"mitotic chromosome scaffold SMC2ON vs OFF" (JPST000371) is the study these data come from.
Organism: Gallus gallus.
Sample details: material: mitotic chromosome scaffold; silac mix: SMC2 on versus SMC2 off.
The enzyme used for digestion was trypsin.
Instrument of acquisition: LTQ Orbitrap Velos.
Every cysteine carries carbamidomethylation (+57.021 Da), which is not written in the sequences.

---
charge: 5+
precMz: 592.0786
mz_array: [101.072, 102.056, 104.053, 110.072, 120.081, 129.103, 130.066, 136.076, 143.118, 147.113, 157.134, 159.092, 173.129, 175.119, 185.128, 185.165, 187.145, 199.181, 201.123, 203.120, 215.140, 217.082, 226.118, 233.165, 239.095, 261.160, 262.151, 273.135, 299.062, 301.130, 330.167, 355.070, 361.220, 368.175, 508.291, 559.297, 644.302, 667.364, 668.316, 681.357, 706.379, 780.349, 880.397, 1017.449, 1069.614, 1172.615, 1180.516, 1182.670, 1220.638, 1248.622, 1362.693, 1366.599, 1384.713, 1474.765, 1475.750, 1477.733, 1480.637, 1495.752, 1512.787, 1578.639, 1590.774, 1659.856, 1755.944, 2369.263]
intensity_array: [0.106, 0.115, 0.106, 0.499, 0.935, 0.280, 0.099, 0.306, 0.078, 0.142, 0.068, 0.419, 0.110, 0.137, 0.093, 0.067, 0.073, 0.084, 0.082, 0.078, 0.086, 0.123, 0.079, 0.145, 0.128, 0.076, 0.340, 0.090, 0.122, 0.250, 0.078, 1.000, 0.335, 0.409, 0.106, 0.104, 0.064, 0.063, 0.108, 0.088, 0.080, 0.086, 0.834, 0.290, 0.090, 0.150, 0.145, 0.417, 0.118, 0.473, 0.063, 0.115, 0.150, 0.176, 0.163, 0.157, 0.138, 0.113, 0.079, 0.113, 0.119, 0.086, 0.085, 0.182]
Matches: {"MVHPEKPQLGMIDNWYHPDCFVSR": 0.99}
Modified residues: only the fixed ones
Molecular formula: C132H194N36O36S3
Calculated mass: 2955.3619 Da
Precursor mass error: -1.8 ppm
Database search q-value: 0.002
From protein: Poly [ADP-ribose] polymerase 1 (PARP1, P26446)
Position in protein: 143-166
Observed mass: 2955.357 Da
Ions assigned: 101.072: imm(Q) | 102.056: imm(E) | 104.053: imm(M) | 110.072: imm(H) | 120.081: imm(F) | 136.076: imm(Y) | 159.092: imm(W) | 175.119: y1 | 203.120: a2 | 226.118: internal PQ | 262.151: y2 | 273.135: internal NW-CO | 301.130: internal NW | 361.220: y3 | 368.175: b3 | 508.291: y4 | 559.297: b10(2+) | 668.316: y5 | 681.357: b12(2+) | 880.397: y7 | 1017.449: y8 | 1180.516: y9 | 1248.622: b11 | 1366.599: y10 | 1480.637: y11 | 1578.639: y12-NH3 | 1590.774: b14